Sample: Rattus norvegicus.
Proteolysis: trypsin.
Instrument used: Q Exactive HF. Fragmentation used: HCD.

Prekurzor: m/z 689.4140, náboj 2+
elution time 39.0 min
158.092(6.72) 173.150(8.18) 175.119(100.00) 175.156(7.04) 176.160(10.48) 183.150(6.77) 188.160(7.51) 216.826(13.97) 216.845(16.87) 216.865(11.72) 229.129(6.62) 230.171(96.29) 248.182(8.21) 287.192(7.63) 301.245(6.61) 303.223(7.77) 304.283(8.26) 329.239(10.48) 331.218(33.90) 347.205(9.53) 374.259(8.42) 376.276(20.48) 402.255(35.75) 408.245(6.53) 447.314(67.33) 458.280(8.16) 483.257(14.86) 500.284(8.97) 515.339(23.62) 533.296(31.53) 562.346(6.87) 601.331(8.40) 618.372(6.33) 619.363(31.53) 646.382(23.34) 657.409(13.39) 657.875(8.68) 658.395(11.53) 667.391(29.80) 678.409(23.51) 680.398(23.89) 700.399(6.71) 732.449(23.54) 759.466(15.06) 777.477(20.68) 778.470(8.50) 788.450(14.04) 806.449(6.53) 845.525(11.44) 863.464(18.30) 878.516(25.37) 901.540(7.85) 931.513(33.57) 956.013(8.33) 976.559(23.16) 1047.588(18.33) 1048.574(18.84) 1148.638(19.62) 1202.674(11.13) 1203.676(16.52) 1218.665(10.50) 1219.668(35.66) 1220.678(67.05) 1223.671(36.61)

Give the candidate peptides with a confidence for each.
(tmt)-TAMLLGDAK(tmt) - 0.99

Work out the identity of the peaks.
230.171 [cleaved tag]; 303.223 [a1]; 331.218 [b1]; 374.259 [a2]; 376.276 [y1]; 402.255 [b2]; 447.314 [y2]; 533.296 [b3]; 562.346 [y3]; 619.363 [y4]; 646.382 [b4]; 680.398 [precursor-H2O²⁺]; 732.449 [y5]; 759.466 [b5]; 845.525 [y6]; 931.513 [b7]; 976.559 [y7]

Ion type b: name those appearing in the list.
b1, b2, b3, b4, b5 and b7.

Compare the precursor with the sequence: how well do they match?
Calculation gives m/z 689.4124, hence an error of +2.3 ppm.